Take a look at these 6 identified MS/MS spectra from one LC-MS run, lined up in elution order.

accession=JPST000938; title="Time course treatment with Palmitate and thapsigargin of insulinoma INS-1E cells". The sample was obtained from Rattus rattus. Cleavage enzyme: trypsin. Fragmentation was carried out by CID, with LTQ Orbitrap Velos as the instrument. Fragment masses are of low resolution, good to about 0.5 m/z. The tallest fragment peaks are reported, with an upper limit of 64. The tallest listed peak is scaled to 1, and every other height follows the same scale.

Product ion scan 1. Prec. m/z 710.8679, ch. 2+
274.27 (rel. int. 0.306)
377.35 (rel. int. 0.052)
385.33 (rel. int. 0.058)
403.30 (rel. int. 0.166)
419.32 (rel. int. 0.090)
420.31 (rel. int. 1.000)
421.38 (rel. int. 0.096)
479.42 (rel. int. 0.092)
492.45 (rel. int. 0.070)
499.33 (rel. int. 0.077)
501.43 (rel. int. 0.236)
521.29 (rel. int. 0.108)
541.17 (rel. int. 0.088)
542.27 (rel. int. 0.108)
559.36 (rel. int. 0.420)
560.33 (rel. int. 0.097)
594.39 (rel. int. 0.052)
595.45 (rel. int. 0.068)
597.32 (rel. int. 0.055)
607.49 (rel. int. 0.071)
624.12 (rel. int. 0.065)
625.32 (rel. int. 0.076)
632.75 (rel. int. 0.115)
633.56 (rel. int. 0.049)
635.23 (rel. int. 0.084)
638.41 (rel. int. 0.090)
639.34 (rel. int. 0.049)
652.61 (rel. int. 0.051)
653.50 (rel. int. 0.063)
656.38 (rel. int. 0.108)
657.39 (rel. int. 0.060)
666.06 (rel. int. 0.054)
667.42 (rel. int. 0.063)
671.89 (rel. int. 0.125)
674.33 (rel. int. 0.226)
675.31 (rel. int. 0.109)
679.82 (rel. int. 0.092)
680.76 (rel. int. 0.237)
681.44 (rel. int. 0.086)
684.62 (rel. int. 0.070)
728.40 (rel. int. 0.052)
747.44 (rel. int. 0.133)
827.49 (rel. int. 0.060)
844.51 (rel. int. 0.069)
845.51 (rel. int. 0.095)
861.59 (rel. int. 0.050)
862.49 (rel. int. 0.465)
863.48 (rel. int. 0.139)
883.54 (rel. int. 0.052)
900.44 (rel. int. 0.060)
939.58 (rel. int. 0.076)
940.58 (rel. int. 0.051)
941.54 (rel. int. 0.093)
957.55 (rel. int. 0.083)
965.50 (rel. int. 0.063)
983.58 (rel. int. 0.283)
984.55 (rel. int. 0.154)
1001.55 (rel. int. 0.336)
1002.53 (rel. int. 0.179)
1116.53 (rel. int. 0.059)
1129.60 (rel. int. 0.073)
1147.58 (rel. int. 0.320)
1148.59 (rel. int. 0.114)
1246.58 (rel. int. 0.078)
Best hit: (itraq8)-DTPEDREVR (near certain, 99%)
Modifications: an iTRAQ 8-plex tag on the N-terminus; Matched intensity: 64%; Bond coverage: 7 of 8; Order taken from the database: P3-E4
Peaks accounted for:
274.27	y2
385.33	y3-H2O
403.30	y3
420.31	b1
421.38	b1 M+1
501.43	y8^2
521.29	b2
542.27	y4-NH3
559.36	y4
560.33	y4 M+1
656.38	y5-H2O
674.33	y5
675.31	y5 M+1
747.44	b4
844.51	b5-H2O
862.49	b5
863.48	b5 M+1
883.54	y7-NH3
900.44	y7
983.58	y8-H2O
1001.55	y8
1002.53	y8 M+1
1129.60	b7-H2O
1147.58	b7
1148.59	b7 M+1
1246.58	b8

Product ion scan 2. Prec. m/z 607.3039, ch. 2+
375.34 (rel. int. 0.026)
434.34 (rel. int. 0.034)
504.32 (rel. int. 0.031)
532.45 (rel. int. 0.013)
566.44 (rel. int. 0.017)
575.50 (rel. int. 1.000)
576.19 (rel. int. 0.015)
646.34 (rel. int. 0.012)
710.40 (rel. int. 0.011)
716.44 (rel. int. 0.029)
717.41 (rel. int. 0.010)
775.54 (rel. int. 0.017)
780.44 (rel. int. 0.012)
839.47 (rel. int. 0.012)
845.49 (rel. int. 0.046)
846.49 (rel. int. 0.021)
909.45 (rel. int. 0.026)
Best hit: (itraq8)-EM(ox)EESIR (very likely, 90%)
Modifications: an iTRAQ 8-plex tag on the N-terminus and oxidation on M2; Matched intensity: 10%; Bond coverage: 3 of 6; Order taken from the database: M2-E3, S5-R7
Peaks accounted for:
375.34	y3
434.34	b1
504.32	y4
710.40	b3
839.47	b4
909.45	b5-NH3

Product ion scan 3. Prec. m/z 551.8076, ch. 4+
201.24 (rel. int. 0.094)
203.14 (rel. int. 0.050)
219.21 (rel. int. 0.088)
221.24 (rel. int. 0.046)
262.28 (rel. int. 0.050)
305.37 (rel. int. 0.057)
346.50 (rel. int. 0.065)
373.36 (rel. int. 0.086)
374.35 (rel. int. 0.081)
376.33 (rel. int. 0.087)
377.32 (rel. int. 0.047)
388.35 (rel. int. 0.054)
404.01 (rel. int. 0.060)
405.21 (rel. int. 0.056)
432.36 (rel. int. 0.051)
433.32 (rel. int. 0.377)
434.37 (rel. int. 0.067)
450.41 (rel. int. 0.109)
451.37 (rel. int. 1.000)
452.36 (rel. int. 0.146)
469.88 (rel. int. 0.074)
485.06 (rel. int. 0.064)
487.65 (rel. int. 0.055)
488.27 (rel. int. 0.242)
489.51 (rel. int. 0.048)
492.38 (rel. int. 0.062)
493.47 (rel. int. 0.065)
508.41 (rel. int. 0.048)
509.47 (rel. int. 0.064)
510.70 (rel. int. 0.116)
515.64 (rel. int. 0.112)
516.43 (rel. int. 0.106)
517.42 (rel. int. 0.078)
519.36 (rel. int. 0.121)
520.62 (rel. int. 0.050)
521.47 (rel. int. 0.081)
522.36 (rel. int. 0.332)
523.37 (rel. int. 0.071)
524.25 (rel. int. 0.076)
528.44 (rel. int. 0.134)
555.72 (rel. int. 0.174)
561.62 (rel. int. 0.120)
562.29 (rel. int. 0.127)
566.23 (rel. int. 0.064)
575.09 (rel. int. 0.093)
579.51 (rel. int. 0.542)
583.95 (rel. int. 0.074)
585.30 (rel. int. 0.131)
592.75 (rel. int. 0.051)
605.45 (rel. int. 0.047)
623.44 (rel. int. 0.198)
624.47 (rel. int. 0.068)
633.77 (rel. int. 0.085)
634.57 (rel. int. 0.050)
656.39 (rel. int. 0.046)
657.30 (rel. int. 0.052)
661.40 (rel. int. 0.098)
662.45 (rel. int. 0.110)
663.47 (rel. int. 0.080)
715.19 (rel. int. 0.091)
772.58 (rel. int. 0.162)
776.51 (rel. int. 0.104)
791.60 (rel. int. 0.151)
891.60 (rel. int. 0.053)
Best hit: (itraq8)-QDLDDEEK(itraq8)TAK(itraq8) (near certain, 99%)
Modifications: an iTRAQ 8-plex tag on the N-terminus, an iTRAQ 8-plex tag on K8 and an iTRAQ 8-plex tag on K11; Matched intensity: 44%; Bond coverage: 9 of 10; Order taken from the database: D2-L3
Peaks accounted for:
433.32	b1
451.37	y1
452.36	y1 M+1
510.70	b6^2
515.64	y8^3
522.36	y2
523.37	y2 M+1
528.44	y4^2
605.45	y3-H2O
623.44	y3
624.47	y3 M+1
661.40	b3
715.19	y7^2
772.58	y8^2
776.51	b4
791.60	b8^2
891.60	b5

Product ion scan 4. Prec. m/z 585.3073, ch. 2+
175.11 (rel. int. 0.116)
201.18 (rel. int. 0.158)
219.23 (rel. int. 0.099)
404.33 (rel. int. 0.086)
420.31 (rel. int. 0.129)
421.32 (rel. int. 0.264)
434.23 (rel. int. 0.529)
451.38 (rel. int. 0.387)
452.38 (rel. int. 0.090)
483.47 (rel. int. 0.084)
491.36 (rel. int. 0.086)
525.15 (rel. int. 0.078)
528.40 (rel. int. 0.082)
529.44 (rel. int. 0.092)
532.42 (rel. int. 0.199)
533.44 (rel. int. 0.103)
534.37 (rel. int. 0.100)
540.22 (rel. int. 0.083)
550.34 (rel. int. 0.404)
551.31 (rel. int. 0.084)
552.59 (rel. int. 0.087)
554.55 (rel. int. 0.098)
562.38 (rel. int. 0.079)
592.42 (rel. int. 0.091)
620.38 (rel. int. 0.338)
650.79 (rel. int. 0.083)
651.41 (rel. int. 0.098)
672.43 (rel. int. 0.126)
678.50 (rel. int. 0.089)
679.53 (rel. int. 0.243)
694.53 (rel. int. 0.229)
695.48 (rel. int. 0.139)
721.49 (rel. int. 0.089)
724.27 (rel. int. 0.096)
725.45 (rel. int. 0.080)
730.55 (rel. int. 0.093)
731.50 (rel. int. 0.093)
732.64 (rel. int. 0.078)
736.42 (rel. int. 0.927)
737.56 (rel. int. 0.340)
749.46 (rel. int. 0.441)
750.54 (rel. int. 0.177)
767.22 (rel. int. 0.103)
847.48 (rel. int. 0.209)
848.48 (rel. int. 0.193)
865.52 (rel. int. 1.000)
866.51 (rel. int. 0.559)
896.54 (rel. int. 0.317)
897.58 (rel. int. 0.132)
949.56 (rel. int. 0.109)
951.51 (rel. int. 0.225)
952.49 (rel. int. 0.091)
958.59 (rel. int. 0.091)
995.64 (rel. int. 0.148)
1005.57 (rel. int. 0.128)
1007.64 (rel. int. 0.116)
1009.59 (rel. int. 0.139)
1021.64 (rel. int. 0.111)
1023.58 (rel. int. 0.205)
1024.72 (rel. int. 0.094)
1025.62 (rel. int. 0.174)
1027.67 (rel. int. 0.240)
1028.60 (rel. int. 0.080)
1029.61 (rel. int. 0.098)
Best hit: (itraq8)-EGEEFVR (near certain, 99%)
Modifications: an iTRAQ 8-plex tag on the N-terminus; Matched intensity: 40%; Bond coverage: 6 of 6; Order taken from the database: none
Peaks accounted for:
175.11	y1
404.33	y3-NH3
421.32	y3
434.23	b1
491.36	b2
550.34	y4
551.31	y4 M+1
592.42	a3
620.38	b3
679.53	y5
731.50	b4-H2O
736.42	y6
737.56	y6 M+1
749.46	b4
750.54	b4 M+1
896.54	b5
897.58	b5 M+1
995.64	b6

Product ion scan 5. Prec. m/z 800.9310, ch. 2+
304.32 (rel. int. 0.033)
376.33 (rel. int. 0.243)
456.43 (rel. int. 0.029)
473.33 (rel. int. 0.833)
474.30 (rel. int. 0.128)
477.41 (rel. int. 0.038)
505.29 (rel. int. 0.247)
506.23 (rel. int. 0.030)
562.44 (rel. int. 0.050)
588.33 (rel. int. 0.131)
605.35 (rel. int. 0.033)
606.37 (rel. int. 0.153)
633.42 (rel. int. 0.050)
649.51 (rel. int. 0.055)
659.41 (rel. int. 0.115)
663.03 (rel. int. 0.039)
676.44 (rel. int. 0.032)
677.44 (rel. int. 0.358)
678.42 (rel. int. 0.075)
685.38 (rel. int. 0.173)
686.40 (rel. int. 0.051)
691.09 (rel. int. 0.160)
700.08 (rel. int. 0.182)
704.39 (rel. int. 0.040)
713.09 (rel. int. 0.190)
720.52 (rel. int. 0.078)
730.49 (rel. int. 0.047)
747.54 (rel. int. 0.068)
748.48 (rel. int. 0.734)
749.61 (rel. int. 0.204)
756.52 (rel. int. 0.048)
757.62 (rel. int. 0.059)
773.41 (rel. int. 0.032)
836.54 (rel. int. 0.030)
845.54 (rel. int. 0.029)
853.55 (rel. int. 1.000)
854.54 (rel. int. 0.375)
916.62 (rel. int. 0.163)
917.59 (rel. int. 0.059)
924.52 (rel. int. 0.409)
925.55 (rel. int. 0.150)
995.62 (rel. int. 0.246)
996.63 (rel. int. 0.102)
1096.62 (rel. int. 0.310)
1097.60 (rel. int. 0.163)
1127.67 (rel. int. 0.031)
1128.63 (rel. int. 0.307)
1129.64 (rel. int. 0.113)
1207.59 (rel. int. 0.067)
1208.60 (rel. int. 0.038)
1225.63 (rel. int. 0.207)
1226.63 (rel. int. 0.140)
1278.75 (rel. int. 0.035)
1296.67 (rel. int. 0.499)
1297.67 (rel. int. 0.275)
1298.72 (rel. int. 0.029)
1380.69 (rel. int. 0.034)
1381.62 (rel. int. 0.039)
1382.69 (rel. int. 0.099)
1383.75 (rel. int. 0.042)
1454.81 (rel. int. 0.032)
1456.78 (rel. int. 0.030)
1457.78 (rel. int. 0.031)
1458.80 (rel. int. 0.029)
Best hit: (itraq8)-AETAAPAPDGLAGR (near certain, 99%)
Modifications: an iTRAQ 8-plex tag on the N-terminus; Matched intensity: 78%; Bond coverage: 9 of 13; Order taken from the database: P8-D9, G10-L11, A12-R14
Peaks accounted for:
376.33	b1
473.33	y5
474.30	y5 M+1
477.41	a2
505.29	b2
506.23	b2 M+1
588.33	y6 or b3-H2O
606.37	b3
649.51	a4
659.41	b4-H2O
677.44	b4
678.42	b4 M+1
685.38	y7
686.40	y7 M+1
720.52	a5
730.49	b5-H2O
748.48	b5
749.61	b5 M+1
756.52	y8
836.54	y9-NH3
845.54	b6
853.55	y9
854.54	y9 M+1
916.62	b7
917.59	b7 M+1
924.52	y10
925.55	y10 M+1
995.62	y11
996.63	y11 M+1
1096.62	y12
1097.60	y12 M+1
1128.63	b9
1129.64	b9 M+1
1207.59	y13-H2O
1225.63	y13
1226.63	y13 M+1
1298.72	b11

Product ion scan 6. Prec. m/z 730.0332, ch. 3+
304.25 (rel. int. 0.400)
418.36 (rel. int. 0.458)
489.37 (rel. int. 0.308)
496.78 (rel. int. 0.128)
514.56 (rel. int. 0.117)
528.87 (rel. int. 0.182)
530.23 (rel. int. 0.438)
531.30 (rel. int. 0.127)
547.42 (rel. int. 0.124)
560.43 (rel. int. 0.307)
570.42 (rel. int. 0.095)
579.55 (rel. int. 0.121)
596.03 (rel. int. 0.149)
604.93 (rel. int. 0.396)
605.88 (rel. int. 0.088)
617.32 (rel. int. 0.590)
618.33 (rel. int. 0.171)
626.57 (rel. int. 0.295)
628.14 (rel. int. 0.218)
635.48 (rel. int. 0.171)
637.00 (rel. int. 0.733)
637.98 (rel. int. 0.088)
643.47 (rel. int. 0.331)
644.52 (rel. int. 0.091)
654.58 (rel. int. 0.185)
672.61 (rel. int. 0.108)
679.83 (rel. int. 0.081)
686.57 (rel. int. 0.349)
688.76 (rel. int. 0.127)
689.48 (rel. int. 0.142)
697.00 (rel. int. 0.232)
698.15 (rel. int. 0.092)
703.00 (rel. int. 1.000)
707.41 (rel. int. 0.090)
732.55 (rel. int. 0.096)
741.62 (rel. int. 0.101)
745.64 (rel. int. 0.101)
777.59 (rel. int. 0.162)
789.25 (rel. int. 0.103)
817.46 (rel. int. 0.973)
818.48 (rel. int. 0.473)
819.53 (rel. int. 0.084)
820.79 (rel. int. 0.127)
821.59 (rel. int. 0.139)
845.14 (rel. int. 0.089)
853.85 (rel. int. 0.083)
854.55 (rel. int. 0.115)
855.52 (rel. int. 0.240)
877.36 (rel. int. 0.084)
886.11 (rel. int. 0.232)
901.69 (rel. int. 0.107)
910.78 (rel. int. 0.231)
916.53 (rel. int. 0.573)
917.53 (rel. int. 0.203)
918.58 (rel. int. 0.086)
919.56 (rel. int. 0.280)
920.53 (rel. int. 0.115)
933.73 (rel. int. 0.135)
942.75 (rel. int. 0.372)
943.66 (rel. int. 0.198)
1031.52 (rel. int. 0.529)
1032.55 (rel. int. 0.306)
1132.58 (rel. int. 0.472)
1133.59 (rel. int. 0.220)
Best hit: (itraq8)-LAAM(ox)PDHTDVSLSPEER (near certain, 99%)
Modifications: an iTRAQ 8-plex tag on the N-terminus and oxidation on M4; Matched intensity: 60%; Bond coverage: 12 of 16; Order taken from the database: P5-D6, S11-L12, P14-E15, E16-R17
Peaks accounted for:
304.25	y2
418.36	b1
489.37	b2
528.87	b7^2
530.23	y4
531.30	y4 M+1
560.43	b3
570.42	b8-H2O^2
579.55	b8^2
617.32	y5
618.33	y5 M+1
635.48	y11^2
637.00	b9^2
686.57	b10^2
689.48	b4-H2O
707.41	b4
741.62	y13^2
777.59	b12-H2O^2
817.46	y7
818.48	y7 M+1
886.11	y16^2
916.53	y8
917.53	y8 M+1
919.56	b6
920.53	b6 M+1
1031.52	y9
1032.55	y9 M+1
1132.58	y10
1133.59	y10 M+1